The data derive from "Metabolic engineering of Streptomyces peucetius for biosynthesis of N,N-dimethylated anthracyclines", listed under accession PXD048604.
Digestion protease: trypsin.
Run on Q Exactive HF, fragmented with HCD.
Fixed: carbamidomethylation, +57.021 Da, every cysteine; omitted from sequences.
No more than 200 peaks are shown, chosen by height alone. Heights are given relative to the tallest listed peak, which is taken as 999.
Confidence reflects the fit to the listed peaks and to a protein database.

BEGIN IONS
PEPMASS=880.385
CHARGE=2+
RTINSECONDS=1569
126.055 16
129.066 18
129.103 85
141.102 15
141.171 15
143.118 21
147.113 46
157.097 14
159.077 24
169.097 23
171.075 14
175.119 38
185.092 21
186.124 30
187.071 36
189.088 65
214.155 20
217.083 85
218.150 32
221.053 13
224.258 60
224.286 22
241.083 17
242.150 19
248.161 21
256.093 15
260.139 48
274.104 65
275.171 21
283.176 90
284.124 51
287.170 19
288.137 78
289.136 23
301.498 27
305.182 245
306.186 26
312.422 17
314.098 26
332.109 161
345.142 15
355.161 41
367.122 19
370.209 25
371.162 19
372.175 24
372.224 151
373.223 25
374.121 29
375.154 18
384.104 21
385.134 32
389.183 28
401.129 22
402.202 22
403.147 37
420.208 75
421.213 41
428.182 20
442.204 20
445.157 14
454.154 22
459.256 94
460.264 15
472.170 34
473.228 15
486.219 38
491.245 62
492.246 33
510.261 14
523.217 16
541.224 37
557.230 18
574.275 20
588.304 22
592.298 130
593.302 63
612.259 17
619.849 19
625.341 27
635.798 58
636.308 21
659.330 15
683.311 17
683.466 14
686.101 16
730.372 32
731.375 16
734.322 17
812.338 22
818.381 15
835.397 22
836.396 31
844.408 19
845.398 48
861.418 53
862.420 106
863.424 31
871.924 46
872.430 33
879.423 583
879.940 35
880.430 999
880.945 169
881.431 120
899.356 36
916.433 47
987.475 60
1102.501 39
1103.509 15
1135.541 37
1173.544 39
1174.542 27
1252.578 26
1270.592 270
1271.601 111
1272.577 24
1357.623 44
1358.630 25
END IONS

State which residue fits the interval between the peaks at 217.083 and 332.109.
Difference 115.026, in line with aspartate (D) (residue mass 115.027).

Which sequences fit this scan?
1) SEDASPADAADAAESPGKA (0.99)

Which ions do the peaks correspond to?
189.088 (a2), 217.083 (b2), 218.150 (y2), 256.093 (int. DAS-H2O), 274.104 (int. DAS), 275.171 (y3), 283.176 (int. PGK), 284.124 (int. PAD), 314.098 (b3-H2O), 332.109 (b3), 355.161 (int. PADA), 370.209 (int. SPGK), 372.224 (y4), 385.134 (b4-H2O), 403.147 (b4), 459.256 (y5), 460.264 (y5 iso1), 472.170 (b5-H2O), 541.224 (int. PADAAD), 588.304 (y6), 635.798 (y14^2+), 659.330 (y7), 730.372 (y8), 731.375 (y8 iso1), 845.398 (y9), 916.433 (y10), 987.475 (y11), 1102.501 (y12), 1103.509 (y12 iso1), 1173.544 (y13), 1174.542 (y13 iso1), 1252.578 (y14-H2O), 1270.592 (y14), 1271.601 (y14 iso1), 1357.623 (y15), 1358.630 (y15 iso1)

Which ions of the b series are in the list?
b2, b3 and b4.